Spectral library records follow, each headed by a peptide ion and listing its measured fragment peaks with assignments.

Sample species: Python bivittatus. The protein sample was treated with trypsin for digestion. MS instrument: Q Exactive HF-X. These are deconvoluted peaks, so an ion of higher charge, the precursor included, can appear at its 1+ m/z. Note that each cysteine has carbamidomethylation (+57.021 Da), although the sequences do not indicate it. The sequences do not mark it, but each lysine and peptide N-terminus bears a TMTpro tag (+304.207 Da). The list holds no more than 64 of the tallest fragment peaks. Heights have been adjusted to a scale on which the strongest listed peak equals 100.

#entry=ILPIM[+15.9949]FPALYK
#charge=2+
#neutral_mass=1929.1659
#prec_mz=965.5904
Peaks
> [418.298, 100] [b1]
> [531.383, 91] [b2]
> [895.557, 74] [y5]
> [451.320, 51] [y1]
> [1867.176, 49]
> [1336.801, 35]
> [305.214, 33] [intact tag]
> [390.304, 32] [a1]
> [614.382, 30] [y2]
> [1931.173, 27]
> [1706.039, 25]
> [1042.626, 24] [y6]
> [110.072, 20]
> [230.170, 20]
> [1400.799, 17]
> [1125.662, 17] [y7-CH4SO]
> [323.225, 16]
> [909.990, 14]
> [120.081, 14] [imm. F]
> [741.519, 14] [b4]
> [824.557, 13] [b5-CH4SO]
> [727.467, 12] [y3]
> [233.180, 12]
> [1771.035, 11]
> [173.128, 10]
> [155.070, 9]
> [136.076, 8] [imm. Y]
> [713.525, 7] [a4]
> [358.179, 7] [PIM[+15.9949] internal]
> [300.461, 6]
> [175.119, 6]
> [1708.034, 6]
> [1577.003, 6]
> [888.556, 5] [b5]
> [1770.051, 5]
> [503.388, 5] [a2]
> [972.626, 5]
> [1449.885, 5]
> [201.123, 5]
> [388.288, 5]
> [586.389, 5]
> [381.213, 5]
> [1190.664, 5]
> [183.149, 4] [LP-CO internal]
> [211.144, 4] [LP internal]
> [444.781, 4]
> [564.406, 4]
> [1513.879, 4]
> [548.371, 4]
> [696.758, 4]
> [169.097, 4] [PA internal]
> [450.318, 4]
> [580.362, 4]
> [1774.048, 3]
> [155.081, 3]
> [179.170, 3]
> [1712.047, 3]
> [1776.053, 3]
> [1710.057, 3]
> [178.167, 3]
> [550.388, 3]
> [1559.743, 3]
> [212.103, 3]
> [201.311, 3]
Confidence: secure

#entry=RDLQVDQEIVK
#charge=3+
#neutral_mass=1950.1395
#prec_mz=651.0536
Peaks
> [1031.581, 100] [b6]
> [1288.682, 92] [b8]
> [1952.156, 79]
> [451.320, 61] [y1]
> [1796.029, 52]
> [550.389, 45] [y2]
> [1791.012, 40]
> [1260.687, 29] [a8]
> [1145.631, 26]
> [1160.641, 20]
> [230.170, 20]
> [1402.768, 20]
> [1141.612, 18]
> [305.215, 17] [intact tag]
> [663.472, 16] [y3]
> [1631.877, 14]
> [817.485, 14] [b4]
> [1501.835, 13]
> [289.178, 12]
> [1237.760, 12]
> [1776.999, 12]
> [871.446, 11]
> [800.460, 10] [b4-NH3]
> [110.072, 10]
> [920.573, 9] [y5]
> [233.180, 9]
> [388.289, 9]
> [1773.991, 8]
> [175.119, 8]
> [792.515, 8] [y4]
> [1401.765, 8] [b9]
> [323.225, 8]
> [877.463, 7]
> [624.331, 7]
> [559.316, 7] [b2-NH3]
> [288.675, 7] [b2^2+]
> [1081.640, 7]
> [1373.770, 7] [a9]
> [1638.898, 7]
> [1131.642, 6]
> [1642.906, 6]
> [916.552, 6] [b5]
> [136.076, 6]
> [679.431, 6]
> [789.489, 6] [a4]
> [889.562, 6]
> [576.343, 5] [b2]
> [1934.129, 5]
> [672.402, 5] [b3-NH3]
> [1473.845, 5]
> [1014.553, 5] [b6-NH3]
> [1128.541, 5]
> [903.548, 5] [y5-NH3]
> [689.425, 5] [b3]
> [433.273, 5]
> [1721.983, 5]
> [1623.884, 4]
> [1271.663, 4] [b8-NH3]
> [232.177, 4]
> [876.461, 4]
> [959.595, 4]
> [1641.912, 4]
> [1612.840, 4]
> [1221.760, 4]
Confidence: secure

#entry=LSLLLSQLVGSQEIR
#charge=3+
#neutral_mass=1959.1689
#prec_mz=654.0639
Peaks
> [731.499, 100] [b4]
> [689.357, 60] [y6]
> [618.415, 58] [b3]
> [788.426, 45] [y7]
> [902.514, 17]
> [451.320, 14]
> [216.098, 13] [SQ internal]
> [288.204, 13] [y2]
> [844.583, 11] [b5]
> [175.119, 10] [y1]
> [120.081, 10]
> [901.512, 8] [y8]
> [1117.601, 8]
> [505.331, 7] [b2]
> [110.072, 7]
> [418.300, 7] [b1]
> [628.352, 7]
> [694.655, 6]
> [913.603, 6] [b6-H2O]
> [501.232, 5]
> [329.182, 5] [LSQ internal]
> [323.225, 5]
> [600.404, 5] [b3-H2O]
> [588.865, 5]
> [1597.712, 4]
> [423.297, 4]
> [483.799, 4]
> [201.124, 4] [SL internal]
> [1042.660, 4]
> [197.129, 4]
> [230.170, 4]
> [457.809, 4]
> [136.076, 3]
> [121.259, 3]
> [751.925, 3]
> [394.196, 3]
> [185.166, 3]
> [466.814, 3]
> [1030.578, 3]
> [459.561, 3]
> [309.782, 3]
> [176.177, 3]
> [1488.264, 3]
> [337.156, 3]
> [546.074, 3]
> [1370.420, 3]
> [275.324, 3]
> [1057.596, 3]
> [644.552, 3]
> [616.250, 3]
> [982.627, 3]
> [552.342, 3]
> [858.564, 3]
> [307.888, 3]
> [277.757, 3]
> [297.179, 3]
> [345.141, 3] [SQE internal]
> [280.804, 3]
> [181.758, 3]
> [324.659, 3]
> [222.372, 3]
> [148.459, 3]
> [182.929, 3]
> [161.464, 3]
Confidence: secure

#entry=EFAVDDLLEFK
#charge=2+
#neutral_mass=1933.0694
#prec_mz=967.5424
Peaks
> [1934.076, 100] [prec]
> [1777.957, 58]
> [451.320, 50] [y1]
> [981.485, 44] [b6]
> [1772.941, 37]
> [598.389, 31] [y2]
> [434.257, 30] [b1]
> [1094.568, 28] [b7]
> [652.363, 26] [b3]
> [1336.697, 25] [b9]
> [230.170, 24]
> [727.431, 23] [y3]
> [866.458, 21] [b5]
> [1207.654, 20] [b8]
> [581.326, 19] [b2]
> [305.215, 18] [intact tag]
> [751.434, 17] [b4]
> [953.599, 16] [y5]
> [840.519, 14] [y4]
> [1068.629, 13] [y6]
> [1183.653, 13] [y7]
> [2379.234, 13]
> [233.180, 11]
> [580.362, 11]
> [1860.037, 10]
> [1483.765, 9] [b10]
> [1500.826, 9] [y10]
> [110.072, 9]
> [1992.125, 8]
> [1808.008, 8]
> [1915.061, 7]
> [388.288, 7]
> [1759.940, 7]
> [1353.757, 6] [y9]
> [1580.873, 6]
> [1282.725, 6] [y8]
> [157.169, 6]
> [1704.917, 6]
> [120.081, 6] [imm. F]
> [157.163, 5]
> [796.437, 5]
> [406.263, 5] [a1]
> [323.225, 5]
> [232.177, 5]
> [1921.090, 5]
> [667.395, 5]
> [155.162, 4]
> [522.357, 4]
> [751.070, 4]
> [553.331, 4] [a2]
> [693.445, 4]
> [1755.928, 4]
> [933.496, 4]
> [1629.870, 4]
> [179.170, 4]
> [2350.243, 4]
> [624.368, 3] [a3]
> [709.422, 3] [y3-H2O]
> [175.119, 3]
> [780.481, 3]
> [1041.576, 3]
> [867.513, 3]
> [1701.906, 3]
> [723.435, 3] [a4]
Confidence: secure

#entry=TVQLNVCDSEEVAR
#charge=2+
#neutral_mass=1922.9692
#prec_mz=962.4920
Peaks
> [1923.978, 100] [prec]
> [1767.853, 51]
> [690.342, 30] [y6]
> [1762.837, 29]
> [406.262, 13] [b1]
> [633.389, 11] [b3]
> [833.469, 9]
> [175.119, 9] [y1]
> [1749.831, 9]
> [1178.511, 8] [y10]
> [505.330, 8] [b2]
> [1518.721, 8] [y13]
> [1906.953, 8]
> [959.585, 7] [b6]
> [860.516, 7] [b5]
> [1419.653, 7] [y12]
> [1291.594, 7] [y11]
> [230.170, 6]
> [746.473, 6] [b4]
> [474.267, 6] [y4]
> [345.224, 5] [y3]
> [934.517, 5]
> [1234.642, 5] [b8]
> [965.399, 5] [y8]
> [305.214, 5] [intact tag]
> [1794.846, 5]
> [1745.814, 5]
> [362.236, 4]
> [705.410, 4]
> [1694.811, 3]
> [1619.766, 3]
> [805.369, 3] [y7]
> [475.320, 3]
> [953.487, 2] [prec-H2O^2+]
> [233.180, 2]
> [1402.629, 2] [y12-NH3]
> [378.267, 2] [a1]
> [1879.950, 2]
> [477.335, 2] [a2]
> [576.367, 2]
> [805.473, 2]
> [246.156, 2] [y2]
> [1161.483, 2] [y10-NH3]
> [487.320, 2] [b2-H2O]
> [229.130, 2] [y2-NH3]
> [1691.801, 2]
> [605.394, 2] [a3]
> [158.092, 2] [y1-NH3]
> [1119.614, 1] [b7]
> [232.177, 1]
> [1579.761, 1] [b11]
> [718.477, 1] [a4]
> [1832.969, 1]
> [722.437, 1]
> [451.320, 1]
> [388.251, 1]
> [918.527, 1]
> [1450.714, 1] [b10]
> [1065.472, 1]
> [112.087, 1] [imm. R-NH3]
Confidence: secure